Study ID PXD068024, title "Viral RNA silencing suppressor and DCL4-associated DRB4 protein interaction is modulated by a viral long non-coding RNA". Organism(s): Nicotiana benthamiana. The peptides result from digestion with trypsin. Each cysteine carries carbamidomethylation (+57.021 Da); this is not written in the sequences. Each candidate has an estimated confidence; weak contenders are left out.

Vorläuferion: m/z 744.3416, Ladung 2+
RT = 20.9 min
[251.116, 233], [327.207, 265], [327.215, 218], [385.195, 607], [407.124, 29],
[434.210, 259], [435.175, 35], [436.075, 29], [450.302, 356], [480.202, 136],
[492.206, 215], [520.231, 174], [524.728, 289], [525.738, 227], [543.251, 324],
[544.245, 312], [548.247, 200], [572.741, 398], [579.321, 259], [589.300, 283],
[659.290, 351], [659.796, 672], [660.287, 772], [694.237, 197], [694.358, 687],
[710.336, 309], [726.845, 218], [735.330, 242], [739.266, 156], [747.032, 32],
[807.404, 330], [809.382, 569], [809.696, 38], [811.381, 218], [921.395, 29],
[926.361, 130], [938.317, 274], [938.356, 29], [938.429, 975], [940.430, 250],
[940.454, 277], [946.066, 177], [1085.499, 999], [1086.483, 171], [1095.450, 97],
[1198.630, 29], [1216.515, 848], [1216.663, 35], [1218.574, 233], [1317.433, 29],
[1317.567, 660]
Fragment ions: 385.195 (b4-H2O), 543.251 (y8++), 548.247 (internal-DERF), 579.321 (y4), 659.290 (y10++), 694.358 (y5), 735.330 (precursor-H2O++), 809.382 (y6), 921.395 (y7-NH3), 938.429 (y7), 1085.499 (y8), 1216.515 (y9), 1317.567 (y10)
Best candidate: AVTMFEDDERFK
P(correct): 99%
PTMs: none | Elemental formula: C65H98N16O22S | Monoisotopic mass: 1486.6762 Da | Bond coverage: 7 of 11 | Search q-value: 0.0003 | Measured neutral mass: 1486.669 Da | Residues whose order the peaks leave open: A1-V2, E9-K12